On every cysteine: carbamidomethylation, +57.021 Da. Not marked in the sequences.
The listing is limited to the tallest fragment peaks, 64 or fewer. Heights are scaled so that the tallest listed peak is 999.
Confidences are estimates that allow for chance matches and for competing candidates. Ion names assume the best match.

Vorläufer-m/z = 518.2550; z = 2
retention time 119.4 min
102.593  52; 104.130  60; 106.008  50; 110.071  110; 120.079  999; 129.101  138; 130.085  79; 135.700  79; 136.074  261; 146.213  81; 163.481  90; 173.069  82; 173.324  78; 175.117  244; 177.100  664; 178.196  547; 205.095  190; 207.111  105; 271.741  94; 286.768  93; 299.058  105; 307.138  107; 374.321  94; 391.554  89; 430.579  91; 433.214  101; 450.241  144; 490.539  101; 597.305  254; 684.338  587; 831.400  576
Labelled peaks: {"175.12": "y1", "450.24": "y3", "597.31": "y4", "684.34": "y5", "831.40": "y6", "205.10": "b2", "433.21": "y3-NH3", "177.10": "a2", "120.08": "immonium F"}
Suggested sequence: GFFSFFQR (0.99)
Elemental formula: C52H66N12O11; Theoretical neutral mass: 1034.4974 Da; Error: -1.9 ppm; Share of listed intensity explained: 59%; Backbone bonds with an ion: 5 of 7; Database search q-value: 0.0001; From protein: Cordon-bleu protein-like 1 (COBLL1, Q53SF7); Protein positions: 239-246; Precursor neutral mass: 1034.495 Da

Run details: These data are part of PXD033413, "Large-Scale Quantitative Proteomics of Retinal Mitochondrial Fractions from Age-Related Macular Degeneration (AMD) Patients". organism=Homo sapiens. Recorded for this sample: material: retinal pigment epithelium, organelle-enriched fraction; clinical group: no AMD (Minnesota Grading System stage 1). Protease: trypsin. The spectra were recorded on Orbitrap Fusion Lumos.